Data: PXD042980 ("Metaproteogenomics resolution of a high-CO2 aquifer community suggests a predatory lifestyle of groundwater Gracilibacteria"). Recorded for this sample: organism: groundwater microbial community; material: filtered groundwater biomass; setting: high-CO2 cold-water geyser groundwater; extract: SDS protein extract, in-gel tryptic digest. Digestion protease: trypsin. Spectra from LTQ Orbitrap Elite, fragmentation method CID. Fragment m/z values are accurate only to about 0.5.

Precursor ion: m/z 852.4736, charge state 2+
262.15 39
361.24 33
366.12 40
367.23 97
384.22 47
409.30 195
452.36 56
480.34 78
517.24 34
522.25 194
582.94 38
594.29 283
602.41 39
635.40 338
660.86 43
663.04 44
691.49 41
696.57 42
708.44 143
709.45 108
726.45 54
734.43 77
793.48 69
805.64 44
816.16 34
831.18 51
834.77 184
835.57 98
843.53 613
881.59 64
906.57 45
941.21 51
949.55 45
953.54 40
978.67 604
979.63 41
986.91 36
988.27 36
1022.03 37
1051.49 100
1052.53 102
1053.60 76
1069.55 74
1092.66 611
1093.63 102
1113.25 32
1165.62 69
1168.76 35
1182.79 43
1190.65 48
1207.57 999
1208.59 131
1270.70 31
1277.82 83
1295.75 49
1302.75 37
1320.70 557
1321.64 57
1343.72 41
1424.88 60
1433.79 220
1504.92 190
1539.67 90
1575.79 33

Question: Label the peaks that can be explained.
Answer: y(10) at 1207.57, precursor-H2O++ at 843.53, y(9) at 1092.66, y(8) at 978.67, y(11) at 1320.70, y(5) at 635.40, b(6)-H2O at 594.29, y(12) at 1433.79, y(3) at 409.30, y(4) at 522.25, y(13) at 1504.92, b(7)-H2O or y(12)-H2O++ at 708.44, y(10) 13C at 1208.59, y(9) 13C at 1093.63, b(10)-NH3 at 1052.53, b(10)-H2O at 1051.49, b(4)-NH3 at 367.23, b(12)-H2O at 1277.82, b(5)-NH3 at 480.34, y(6) at 734.43, b(10)-NH3 13C at 1053.60, b(10) at 1069.55, b(11)-NH3 at 1165.62, y(7) at 881.59, b(13)-H2O at 1424.88, y(11) 13C at 1321.64, b(7) at 726.45, b(12) at 1295.75, y(10)-NH3 at 1190.65, b(4) at 384.22, y(11)++ at 660.86, b(11) at 1182.79, y(8) 13C at 979.63, b(9)-NH3 at 953.54, b(4)-H2O at 366.12, y(2) at 262.15, y(11)-H2O at 1302.75, y(14) at 1575.79

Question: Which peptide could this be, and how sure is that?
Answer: QAALLDNPFVLLFDK
P(correct): 0.99
Not ruled out: none close

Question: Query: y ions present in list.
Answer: y2, y3, y4, y5, y6, y7, y8, y9, y10, y11, y12, y13 and y14.

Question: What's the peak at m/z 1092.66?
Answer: That's y(9) at m/z 1092.66, in other words the last 9 residues (NPFVLLFDK), charge 1+.

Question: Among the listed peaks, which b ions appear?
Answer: b4, b7, b10, b11 and b12.